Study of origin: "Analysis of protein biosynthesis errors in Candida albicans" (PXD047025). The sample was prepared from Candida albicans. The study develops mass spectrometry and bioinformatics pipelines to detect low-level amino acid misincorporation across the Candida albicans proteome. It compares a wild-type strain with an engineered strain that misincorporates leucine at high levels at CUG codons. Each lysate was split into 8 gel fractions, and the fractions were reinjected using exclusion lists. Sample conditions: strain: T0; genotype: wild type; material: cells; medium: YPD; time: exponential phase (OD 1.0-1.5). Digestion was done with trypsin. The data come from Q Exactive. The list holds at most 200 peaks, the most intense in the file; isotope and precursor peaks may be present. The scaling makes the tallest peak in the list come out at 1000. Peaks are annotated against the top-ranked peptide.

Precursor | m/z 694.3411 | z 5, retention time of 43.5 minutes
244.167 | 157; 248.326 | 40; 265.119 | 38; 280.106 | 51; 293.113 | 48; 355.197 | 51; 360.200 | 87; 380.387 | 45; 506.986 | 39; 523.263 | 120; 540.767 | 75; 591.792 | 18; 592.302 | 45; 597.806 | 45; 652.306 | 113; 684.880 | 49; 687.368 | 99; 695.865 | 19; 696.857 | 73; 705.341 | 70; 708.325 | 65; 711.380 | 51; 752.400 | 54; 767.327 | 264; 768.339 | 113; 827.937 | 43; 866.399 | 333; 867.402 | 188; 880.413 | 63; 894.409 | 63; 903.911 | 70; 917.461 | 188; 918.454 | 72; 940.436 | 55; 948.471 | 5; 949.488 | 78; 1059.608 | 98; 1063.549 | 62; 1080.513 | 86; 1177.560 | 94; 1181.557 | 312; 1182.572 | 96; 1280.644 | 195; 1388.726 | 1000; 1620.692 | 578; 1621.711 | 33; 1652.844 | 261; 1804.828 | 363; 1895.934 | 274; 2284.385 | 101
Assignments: 244.167 [y2+], 687.368 [y6+], 917.461 [y8+], 1080.513 [y9+], 540.767 [y9++], 1181.557 [y10+], 1280.644 [y11+], 705.341 [y12++], 1652.844 [b14+], 1895.934 [b16+], 948.471 [b16++], 355.197 [y3-H2O+]
Match: KKVWEAVQPHFSTNENYEVTYTEEGKEPK, probability 0.90
Monoisotopic mass: 3466.6681 Da | Bonds covered: 9 of 28 | Neutral mass: 3466.669 Da